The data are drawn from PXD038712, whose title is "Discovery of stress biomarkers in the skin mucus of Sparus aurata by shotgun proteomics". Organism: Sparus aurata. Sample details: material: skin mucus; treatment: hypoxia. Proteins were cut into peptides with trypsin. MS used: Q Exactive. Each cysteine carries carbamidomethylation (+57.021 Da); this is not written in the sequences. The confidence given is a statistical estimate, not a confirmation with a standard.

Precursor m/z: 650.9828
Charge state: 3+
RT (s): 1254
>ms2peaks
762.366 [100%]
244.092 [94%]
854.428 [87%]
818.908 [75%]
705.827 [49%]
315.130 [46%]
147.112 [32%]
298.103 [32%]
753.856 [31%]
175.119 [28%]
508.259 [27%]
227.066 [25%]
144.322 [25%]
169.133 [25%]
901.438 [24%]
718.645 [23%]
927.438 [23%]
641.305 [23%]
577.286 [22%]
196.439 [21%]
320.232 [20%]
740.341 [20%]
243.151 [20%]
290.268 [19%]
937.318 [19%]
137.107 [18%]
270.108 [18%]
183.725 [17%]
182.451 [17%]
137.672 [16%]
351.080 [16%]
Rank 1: DQALIEEHARQQNNER
Estimated confidence: 90%
Other contenders: none
Elemental formula: C78H127N29O30
Precursor error: -1.9 ppm
Explained intensity: 63%
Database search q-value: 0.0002
Protein's organism: Sparus aurata
Residues the ladder does not order: D1-Q2, E7-H8, A9-E15
Fragment matches: 175.12 (y1) | 508.26 (y8^2) | 641.31 (y10^2) | 705.83 (y11^2) | 762.37 (y12^2) | 818.91 (y13^2) | 854.43 (y14^2) | 244.09 (b2) | 315.13 (b3) | 927.44 (y7-NH3) | 753.86 (y12-NH3^2) | 227.07 (b2-NH3) | 298.10 (b3-NH3)